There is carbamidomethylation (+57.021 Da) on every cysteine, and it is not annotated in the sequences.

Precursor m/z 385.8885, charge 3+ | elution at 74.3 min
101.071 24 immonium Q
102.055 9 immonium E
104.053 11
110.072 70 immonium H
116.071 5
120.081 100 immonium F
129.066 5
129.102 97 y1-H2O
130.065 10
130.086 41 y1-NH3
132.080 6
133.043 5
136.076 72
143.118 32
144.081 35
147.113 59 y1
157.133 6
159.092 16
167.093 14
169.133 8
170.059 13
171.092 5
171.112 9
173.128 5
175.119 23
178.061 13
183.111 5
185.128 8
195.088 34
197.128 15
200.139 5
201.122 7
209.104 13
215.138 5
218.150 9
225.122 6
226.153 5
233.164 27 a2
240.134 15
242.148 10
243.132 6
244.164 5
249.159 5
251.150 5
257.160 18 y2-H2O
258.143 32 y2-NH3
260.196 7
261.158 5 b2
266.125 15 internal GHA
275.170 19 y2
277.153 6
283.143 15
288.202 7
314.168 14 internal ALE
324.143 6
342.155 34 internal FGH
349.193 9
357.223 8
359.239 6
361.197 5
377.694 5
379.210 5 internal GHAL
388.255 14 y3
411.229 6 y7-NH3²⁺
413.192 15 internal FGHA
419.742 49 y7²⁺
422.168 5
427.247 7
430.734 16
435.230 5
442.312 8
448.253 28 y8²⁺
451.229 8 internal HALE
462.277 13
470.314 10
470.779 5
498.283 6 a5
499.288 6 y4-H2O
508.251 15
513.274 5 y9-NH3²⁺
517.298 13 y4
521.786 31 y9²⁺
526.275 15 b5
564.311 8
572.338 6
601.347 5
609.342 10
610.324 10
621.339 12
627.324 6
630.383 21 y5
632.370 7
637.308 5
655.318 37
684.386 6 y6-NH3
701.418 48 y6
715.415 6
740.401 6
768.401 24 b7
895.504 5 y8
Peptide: LFGHALEIQK
Certainty: confident, 99%
Next best: none close
Modifications: none
Elemental formula: C54H86N14O14
Theoretical neutral mass: 1154.6448 Da
Share of listed intensity explained: 55%
Bond coverage: 9 of 9
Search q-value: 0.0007
Source protein: Cytochrome P450 4B1 (Cyp4b1, Q64462)
Organism: Mus musculus
Cleavage: one end was not made by the enzyme
Residues whose order the peaks leave open: none

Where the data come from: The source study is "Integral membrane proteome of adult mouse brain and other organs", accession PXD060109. Taxon: Mus musculus. Experimental condition: genotype: wild type; material: kidney; extract: integral membrane fraction (carbonate-extracted); time: adult. Peptides were generated by digestion with trypsin.